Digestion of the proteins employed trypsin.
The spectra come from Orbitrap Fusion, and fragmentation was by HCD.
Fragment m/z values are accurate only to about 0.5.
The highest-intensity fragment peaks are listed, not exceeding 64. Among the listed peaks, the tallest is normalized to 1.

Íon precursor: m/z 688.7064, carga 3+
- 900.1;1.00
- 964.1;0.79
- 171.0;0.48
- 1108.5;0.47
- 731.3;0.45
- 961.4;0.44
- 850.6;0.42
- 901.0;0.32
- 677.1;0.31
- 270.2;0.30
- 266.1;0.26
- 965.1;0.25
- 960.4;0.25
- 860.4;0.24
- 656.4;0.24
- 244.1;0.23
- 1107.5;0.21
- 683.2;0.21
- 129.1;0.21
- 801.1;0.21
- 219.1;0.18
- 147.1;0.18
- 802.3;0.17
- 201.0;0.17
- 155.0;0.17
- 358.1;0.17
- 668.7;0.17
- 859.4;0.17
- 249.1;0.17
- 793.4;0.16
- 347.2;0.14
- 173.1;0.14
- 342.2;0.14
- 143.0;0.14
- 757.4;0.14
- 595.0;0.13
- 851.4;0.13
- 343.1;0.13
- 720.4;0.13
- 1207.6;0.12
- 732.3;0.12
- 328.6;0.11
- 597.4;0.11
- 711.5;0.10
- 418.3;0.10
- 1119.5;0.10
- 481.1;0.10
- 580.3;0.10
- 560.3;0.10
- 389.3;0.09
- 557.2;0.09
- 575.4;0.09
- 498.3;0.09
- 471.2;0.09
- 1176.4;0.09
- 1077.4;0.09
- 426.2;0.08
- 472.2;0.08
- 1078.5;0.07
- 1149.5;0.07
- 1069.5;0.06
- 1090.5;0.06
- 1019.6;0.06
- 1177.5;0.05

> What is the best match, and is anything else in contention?
HQVVFLRDQAITPQQQR
Posterior probability: 0.99
Alternative assignments: none in contention

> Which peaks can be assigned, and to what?
b2-NH3 at 249.1, b2 at 266.1, b3-H2O at 347.2, y8++ at 471.2, b8++ at 498.3, y5 at 656.4, y6 at 757.4, y13++ at 801.1, y14++ at 850.6, y15++ at 900.1, y16++ at 964.1, y9 at 1069.5